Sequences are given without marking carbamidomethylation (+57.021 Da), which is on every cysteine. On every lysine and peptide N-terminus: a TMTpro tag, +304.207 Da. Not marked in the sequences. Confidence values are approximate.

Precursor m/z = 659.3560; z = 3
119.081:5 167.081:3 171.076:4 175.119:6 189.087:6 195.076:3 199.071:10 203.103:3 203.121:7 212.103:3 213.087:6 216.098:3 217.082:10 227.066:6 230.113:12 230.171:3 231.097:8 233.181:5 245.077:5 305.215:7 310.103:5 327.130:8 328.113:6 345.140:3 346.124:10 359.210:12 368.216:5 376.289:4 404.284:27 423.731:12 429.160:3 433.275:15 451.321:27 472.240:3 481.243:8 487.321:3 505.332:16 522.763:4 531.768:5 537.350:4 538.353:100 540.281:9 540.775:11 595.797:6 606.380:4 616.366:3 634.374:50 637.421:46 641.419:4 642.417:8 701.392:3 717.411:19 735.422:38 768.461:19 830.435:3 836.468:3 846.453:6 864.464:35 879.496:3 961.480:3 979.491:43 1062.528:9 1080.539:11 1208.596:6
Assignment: VTETEDTQMVSK (near certain)
Modified residues: only the fixed ones
Elemental formula: C71[13C]14H144N16[15N]4O30S
Error: +1.7 ppm
Bond coverage: 11 of 11
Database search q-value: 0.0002
Species: Homo sapiens
Precursor neutral mass: 1975.046 Da
Stretches of unproven order: none
Ion assignments:
119.081 5 ?
167.081 3 ?
171.076 4 ?
175.119 6 ?
189.087 6 internal DT-CO
195.076 3 ?
199.071 10 internal DT-H2O
203.103 3 internal TE-CO
203.121 7 ?
212.103 3 internal TQ-H2O
213.087 6 internal TE-H2O
216.098 3 ?
217.082 10 internal DT
227.066 6 internal ED-H2O
230.113 12 internal TQ
230.171 3 ?
231.097 8 internal TE
233.181 5 ?
245.077 5 internal ED
305.215 7 whole tag
310.103 5 ?
327.130 8 internal DTQ-H2O
328.113 6 internal TED-H2O
345.140 3 internal DTQ
346.124 10 internal TED
359.210 12 ?
368.216 5 ?
376.289 4 a1
404.284 27 b1
423.731 12 ?
429.160 3 ?
433.275 15 ?
451.321 27 y1
472.240 3 ?
481.243 8 ?
487.321 3 b2-H2O
505.332 16 b2
522.763 4 ?
531.768 5 ?
537.350 4 ?
538.353 100 y2
540.281 9 ?
540.775 11 ?
595.797 6 ?
606.380 4 a3
616.366 3 b3-H2O
634.374 50 b3
637.421 46 y3
641.419 4 ?
642.417 8 ?
701.392 3 ?
717.411 19 b4-H2O
735.422 38 b4
768.461 19 y4
830.435 3 ?
836.468 3 a5
846.453 6 b5-H2O
864.464 35 b5
879.496 3 y5-NH3
961.480 3 b6-H2O
979.491 43 b6
1062.528 9 b7-H2O
1080.539 11 b7
1208.596 6 b8

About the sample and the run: The biological source of the sample is Homo sapiens. Sample conditions: material: cells. Enzyme used for proteolysis: trypsin. Fragmentation by HCD.